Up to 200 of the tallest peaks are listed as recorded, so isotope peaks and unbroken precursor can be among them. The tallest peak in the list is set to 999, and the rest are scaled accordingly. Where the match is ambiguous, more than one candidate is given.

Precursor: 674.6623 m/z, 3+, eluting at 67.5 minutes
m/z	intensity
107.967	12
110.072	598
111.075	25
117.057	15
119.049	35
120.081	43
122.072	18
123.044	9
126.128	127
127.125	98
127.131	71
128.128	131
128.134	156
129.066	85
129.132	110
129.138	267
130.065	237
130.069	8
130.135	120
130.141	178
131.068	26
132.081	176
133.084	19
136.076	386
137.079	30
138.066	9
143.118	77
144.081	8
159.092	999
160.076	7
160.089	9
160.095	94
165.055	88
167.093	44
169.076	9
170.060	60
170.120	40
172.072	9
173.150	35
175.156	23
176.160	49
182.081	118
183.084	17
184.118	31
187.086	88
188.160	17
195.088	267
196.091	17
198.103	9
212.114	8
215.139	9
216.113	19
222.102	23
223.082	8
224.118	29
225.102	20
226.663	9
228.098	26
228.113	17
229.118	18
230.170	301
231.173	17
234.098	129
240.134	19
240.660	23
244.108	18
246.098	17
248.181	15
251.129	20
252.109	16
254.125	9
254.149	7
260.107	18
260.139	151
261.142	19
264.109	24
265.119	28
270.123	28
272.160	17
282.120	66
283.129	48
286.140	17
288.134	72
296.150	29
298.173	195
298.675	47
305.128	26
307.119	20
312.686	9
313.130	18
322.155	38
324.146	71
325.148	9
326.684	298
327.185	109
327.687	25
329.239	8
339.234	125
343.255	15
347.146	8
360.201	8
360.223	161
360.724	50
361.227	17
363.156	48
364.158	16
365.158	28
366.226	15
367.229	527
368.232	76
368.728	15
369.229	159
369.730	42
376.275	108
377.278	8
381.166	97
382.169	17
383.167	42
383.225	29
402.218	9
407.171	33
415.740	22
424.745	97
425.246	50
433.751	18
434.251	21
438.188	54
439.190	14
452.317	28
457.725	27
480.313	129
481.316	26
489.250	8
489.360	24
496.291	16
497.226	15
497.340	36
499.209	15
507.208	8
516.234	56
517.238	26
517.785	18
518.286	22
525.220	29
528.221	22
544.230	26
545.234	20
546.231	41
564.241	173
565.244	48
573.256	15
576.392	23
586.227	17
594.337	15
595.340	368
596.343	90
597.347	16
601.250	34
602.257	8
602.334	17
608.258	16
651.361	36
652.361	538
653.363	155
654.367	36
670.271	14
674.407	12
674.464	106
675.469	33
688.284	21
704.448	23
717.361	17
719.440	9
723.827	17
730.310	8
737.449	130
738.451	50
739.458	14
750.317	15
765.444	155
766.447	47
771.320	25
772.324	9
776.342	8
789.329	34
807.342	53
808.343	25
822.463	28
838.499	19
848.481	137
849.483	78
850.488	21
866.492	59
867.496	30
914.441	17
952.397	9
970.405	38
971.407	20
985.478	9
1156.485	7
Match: (+229.16)-HLDGITWYGWHGSTY
Confidence: almost certain, 99%
Alternative assignments: none close
Mods: a TMT 6/10/11-plex tag on the N-terminus
Chemical formula: C93[13C]4H129N22[15N]O25
Calculated monoisotopic mass: 2020.9635 Da
Explained intensity: 74%
Bonds covered: 12 of 14
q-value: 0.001
Protein match: Angiopoietin-related protein 7 (ANGPTL7, O43827)
Species: Homo sapiens
Specificity: one end was not made by the enzyme
Order taken from the database: H11-S13
Labelled peaks:
* 159.092 = imm W
* 110.072 = imm H
* 652.361 = b4+
* 367.229 = b1+
* 136.076 = imm Y
* 595.340 = b3+
* 230.170 = intact tag
* 326.684 = b4++
* 129.138 = reporter
* 195.088 = HG internal
* 298.173 = b3++
* 130.141 = reporter
* 564.241 = y5+
* 128.134 = reporter
* 653.363 = b4+ isotope
* 765.444 = b5+
* 260.139 = TW-CO internal
* 848.481 = b6-H2O+
* 128.128 = reporter
* 737.449 = a5+
* 480.313 = b2+
* 126.128 = reporter
* 339.234 = a1+
* 130.135 = reporter
* 182.081 = y1+
* 129.132 = reporter
* 327.185 = b4++ isotope
* 127.125 = reporter
* 424.745 = b6-H2O++
* 381.166 = GWH internal
* 160.095 = imm W isotope
* 596.343 = b3+ isotope
* 849.483 = b6-H2O+ isotope
* 368.232 = b1+ isotope
* 288.134 = TW internal
* 324.146 = WH internal
* 127.131 = reporter
* 282.120 = HGS internal
* 866.492 = b6+
* 438.188 = GWHG internal
* 807.342 = y7+
* 425.246 = b6-H2O++ isotope
* 738.451 = a5+ isotope
* 565.244 = y5+ isotope
* 283.129 = y2+
* 766.447 = b5+ isotope
* 298.675 = b3++ isotope
* 167.093 = HG-CO internal
* 383.167 = HGST internal
* 546.231 = y5-H2O+
* 970.405 = y8+
* 654.367 = b4+ 2nd isotope
* 789.329 = y7-H2O+
* 407.171 = WYG internal
* 184.118 = b1++
* 137.079 = imm Y isotope
* 867.496 = b6+ isotope
* 296.150 = WH-CO internal
* 383.225 = b5++
* 452.317 = a2+
* 270.123 = TW-H2O internal
* 265.119 = y2-H2O+
* 544.230 = YGWH internal
* 481.316 = b2+ isotope
* 808.343 = y7+ isotope
* 111.075 = imm H isotope
* 327.687 = b4++ 2nd isotope
* 264.109 = HGS-H2O internal
* 240.660 = b2++
* 518.286 = b7-H2O++ isotope
* 850.488 = b6-H2O+ 2nd isotope
* 971.407 = y8+ isotope
* 838.499 = a6+
* 261.142 = TW-CO internal isotope
* 216.113 = GW-CO internal
* 517.785 = b7-H2O++
* 244.108 = GW internal
* 433.751 = b6++
* 229.118 = LD internal
* 183.084 = y1+ isotope
* 231.173 = intact tag isotope
* 272.160 = GIT internal
* 382.169 = GWH internal isotope
* 286.140 = LDG internal
* 196.091 = HG internal isotope
* 597.347 = b3+ 2nd isotope
* 750.317 = y6+
* 739.458 = a5+ 2nd isotope
* 439.190 = GWHG internal isotope
* 952.397 = y8-H2O+
* 325.148 = WH internal isotope
* 215.139 = IT internal
* 1156.485 = y9+
* 254.149 = GIT-H2O internal

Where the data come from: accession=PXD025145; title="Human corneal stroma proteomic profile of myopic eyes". This one is from Homo sapiens. Experimental condition: run type: fraction series; material: corneal stroma tissue (surgical lenticule); clinical group: myopia; tmt channels: low myopia (3 pools) and high myopia (3 pools); fraction: fraction 11. The proteins underwent trypsin digestion. Acquisition details: instrument Q Exactive, fragmentation HCD.